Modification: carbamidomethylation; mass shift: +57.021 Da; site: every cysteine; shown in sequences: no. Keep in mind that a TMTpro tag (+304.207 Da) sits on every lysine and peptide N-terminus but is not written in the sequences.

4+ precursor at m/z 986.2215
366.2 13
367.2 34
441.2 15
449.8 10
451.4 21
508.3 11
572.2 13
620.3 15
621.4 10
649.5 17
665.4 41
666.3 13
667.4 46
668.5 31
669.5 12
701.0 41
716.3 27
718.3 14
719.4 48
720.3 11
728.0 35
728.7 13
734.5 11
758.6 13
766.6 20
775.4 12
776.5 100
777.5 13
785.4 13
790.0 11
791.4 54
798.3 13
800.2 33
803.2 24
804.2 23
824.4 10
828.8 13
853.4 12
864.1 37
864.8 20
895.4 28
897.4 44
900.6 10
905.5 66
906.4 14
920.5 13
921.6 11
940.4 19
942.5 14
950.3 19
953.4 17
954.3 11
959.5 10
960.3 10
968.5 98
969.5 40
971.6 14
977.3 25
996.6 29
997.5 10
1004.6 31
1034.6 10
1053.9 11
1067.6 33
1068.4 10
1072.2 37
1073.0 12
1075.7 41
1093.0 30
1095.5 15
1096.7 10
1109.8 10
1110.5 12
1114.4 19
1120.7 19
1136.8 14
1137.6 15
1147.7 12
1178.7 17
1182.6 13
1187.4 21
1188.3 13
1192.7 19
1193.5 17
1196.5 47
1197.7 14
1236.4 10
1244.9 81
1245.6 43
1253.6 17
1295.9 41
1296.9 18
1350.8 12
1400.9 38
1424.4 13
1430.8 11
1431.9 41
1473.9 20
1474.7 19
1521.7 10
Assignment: ASAGHAVSIAQDDAGADDWETDPDFVN[+0.9840]DVSEK, probability 0.90
Mods: deamidation on N27
Formula: C156[13C]14H255N39[15N]4O64
Monoisotopic mass: 3940.8372 Da
Share of listed intensity explained: 21%
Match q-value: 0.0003
Source protein: Src substrate cortactin (CTTN, Q14247)
Taxon: Homo sapiens
Stretches of unproven order: A1-V7, S8-A14, G15-A16, D17-W19, P23-D24, N27-D28, S30-E31
Marked peaks:
- y1, 451.4
- y3, 667.4
- y4, 766.6
- y6, 996.6
- y7, 1095.5
- y10²⁺, 728.0
- y13²⁺, 900.6
- b7²⁺, 449.8
- b14²⁺, 800.2
- b16²⁺, 864.1
- b19²⁺, 1072.2
- b20²⁺, 1136.8
- b21²⁺, 1187.4
- b22²⁺, 1244.9
- b24²⁺, 1350.8
- b25²⁺, 1424.4
- b26²⁺, 1473.9
- b11²⁺ or y3-H2O, 649.5
- y6+i, 997.5

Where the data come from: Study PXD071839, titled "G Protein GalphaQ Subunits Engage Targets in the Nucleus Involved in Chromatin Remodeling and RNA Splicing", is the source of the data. The biological source of the sample is Homo sapiens. Experimental condition: strain: HEK293A; material: cells; extract: streptavidin pulldown of biotinylated proteins; multiplexed conditions: Galphaq(Q209L)-TurboID, Galphaq(wild type)-TurboID, TurboID-CaaX control. For digestion, trypsin was used. Note that the data were acquired on Orbitrap Fusion with CID fragmentation. Fragment tolerance: 0.5 m/z.